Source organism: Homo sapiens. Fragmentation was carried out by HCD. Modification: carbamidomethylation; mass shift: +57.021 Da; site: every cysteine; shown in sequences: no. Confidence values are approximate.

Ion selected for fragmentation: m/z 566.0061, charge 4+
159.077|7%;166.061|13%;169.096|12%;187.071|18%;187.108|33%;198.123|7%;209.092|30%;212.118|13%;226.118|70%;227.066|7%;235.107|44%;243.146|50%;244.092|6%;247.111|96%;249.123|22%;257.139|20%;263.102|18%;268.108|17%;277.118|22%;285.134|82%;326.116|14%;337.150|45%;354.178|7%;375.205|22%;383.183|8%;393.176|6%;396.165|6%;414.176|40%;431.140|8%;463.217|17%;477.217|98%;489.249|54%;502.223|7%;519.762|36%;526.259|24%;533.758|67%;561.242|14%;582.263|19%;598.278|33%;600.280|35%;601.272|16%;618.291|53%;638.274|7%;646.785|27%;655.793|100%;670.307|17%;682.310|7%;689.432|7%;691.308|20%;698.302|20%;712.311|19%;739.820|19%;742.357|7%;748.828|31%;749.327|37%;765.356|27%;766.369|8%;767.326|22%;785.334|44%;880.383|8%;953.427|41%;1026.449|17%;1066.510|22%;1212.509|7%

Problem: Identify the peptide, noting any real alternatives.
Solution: FHEFHSPALEDADFENKPM - high, 99%

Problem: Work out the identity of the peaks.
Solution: 159.077 (int(DA-CO)), 169.096 (int(PA)), 187.071 (int(DA)), 235.107 (int(DF-CO)), 243.146 (int(NK)), 244.092 (int(EN)), 247.111 (y2), 249.123 (int(EF-CO)), 257.139 (a2), 263.102 (int(DF)), 277.118 (int(EF)), 285.134 (b2), 375.205 (y3), 383.183 (y6(2+)), 393.176 (b6(2+)), 396.165 (b3-H2O), 414.176 (b3), 431.140 (int(EDAD)), 477.217 (b8(2+)), 489.249 (y4), 533.758 (b9(2+)), 561.242 (b4), 598.278 (b10(2+)), 600.280 (y5-H2O), 618.291 (y5), 646.785 (b11-H2O(2+)), 655.793 (b11(2+)), 670.307 (a5), 682.310 (b12-H2O(2+)), 691.308 (b12(2+)), 698.302 (b5), 739.820 (b13-H2O(2+)), 748.828 (b13(2+)), 749.327 (b13(2+) isotope), 765.356 (y6), 767.326 (b6-H2O), 785.334 (b6), 880.383 (y7), 953.427 (b8), 1066.510 (b9)

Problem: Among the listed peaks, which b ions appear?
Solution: b2, b3, b4, b5, b6, b8, b9, b10, b11, b12 and b13.

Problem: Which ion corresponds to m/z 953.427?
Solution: The signal at m/z 953.427 corresponds to b8, namely the first 8 residues (FHEFHSPA), charge 1+.

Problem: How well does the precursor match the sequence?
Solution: Theoretical m/z = 566.0047, thus error = +2.6 ppm.